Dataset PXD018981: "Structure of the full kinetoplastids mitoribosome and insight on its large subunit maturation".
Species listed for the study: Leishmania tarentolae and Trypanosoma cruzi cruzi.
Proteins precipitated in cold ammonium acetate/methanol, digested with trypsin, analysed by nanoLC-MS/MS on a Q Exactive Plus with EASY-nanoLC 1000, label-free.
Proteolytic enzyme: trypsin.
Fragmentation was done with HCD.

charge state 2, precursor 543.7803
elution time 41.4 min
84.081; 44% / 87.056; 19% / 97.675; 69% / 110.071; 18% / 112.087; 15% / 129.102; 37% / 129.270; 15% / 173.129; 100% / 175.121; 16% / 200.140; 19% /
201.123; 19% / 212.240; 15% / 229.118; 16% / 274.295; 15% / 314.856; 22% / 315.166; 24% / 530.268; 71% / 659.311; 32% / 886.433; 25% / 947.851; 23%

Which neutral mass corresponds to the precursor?
It is 1085.546 Da, since (m/z − 1.00728) × 2 gives that value.

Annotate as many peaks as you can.
N immonium	87.056
R-17 immonium	112.087
a2	173.129
y1	175.121
b2	201.123
b3	315.166
y5	530.268
y6	659.311
y8	886.433

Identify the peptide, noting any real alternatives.
TVNIEPGSNR (confidence 99%)

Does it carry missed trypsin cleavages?
No.

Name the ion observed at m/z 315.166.
The ion observed at m/z 315.166 is b3. It represents the first 3 residues (TVN), charge 1+.